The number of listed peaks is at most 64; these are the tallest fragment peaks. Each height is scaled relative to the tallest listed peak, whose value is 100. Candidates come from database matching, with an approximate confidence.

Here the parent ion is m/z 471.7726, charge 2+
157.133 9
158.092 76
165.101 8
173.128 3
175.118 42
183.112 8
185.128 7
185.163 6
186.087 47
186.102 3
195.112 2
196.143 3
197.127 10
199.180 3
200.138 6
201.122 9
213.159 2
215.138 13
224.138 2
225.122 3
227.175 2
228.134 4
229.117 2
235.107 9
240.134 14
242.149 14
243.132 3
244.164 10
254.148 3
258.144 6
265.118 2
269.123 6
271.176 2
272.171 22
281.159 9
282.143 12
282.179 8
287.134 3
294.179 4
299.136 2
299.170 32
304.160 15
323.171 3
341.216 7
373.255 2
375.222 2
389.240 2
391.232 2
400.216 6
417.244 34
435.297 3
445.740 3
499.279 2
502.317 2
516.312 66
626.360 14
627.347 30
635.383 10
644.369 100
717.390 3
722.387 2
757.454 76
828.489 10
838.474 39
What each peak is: 175.118 (y1 +R); 304.160 (y2 +E); 417.244 (y3 +L); 516.312 (y4 +V); 644.369 (y5 +Q); 757.454 (y6 +L); 828.489 (y7 +A); 186.087 (b2 +NA); 299.170 (b3 +L); 287.134 (y2-17); 400.216 (y3-17); 626.360 (y5-18); 627.347 (y5-17); 281.159 (b3-18); 282.143 (b3-17); 158.092 (a2); 271.176 (a3); 157.133 (int AL-28); 185.128 (int AL); 185.163 (int VL-28); 200.138 (int QV-28); 213.159 (int VL); 215.138 (int LE-28); 225.122 (int LE-18); 228.134 (int QV); 242.149 (int LQ); 243.132 (int LE); 341.216 (int LQV)
Possible sequences:
#1 NALQVLER: confident
Modifications: none | Error: +1.3 ppm | Intensity explained: 75% | Bond coverage: 7 of 7 | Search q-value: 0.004

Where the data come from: Proteolysis: trypsin. The experiment used Q Exactive as its mass spectrometer.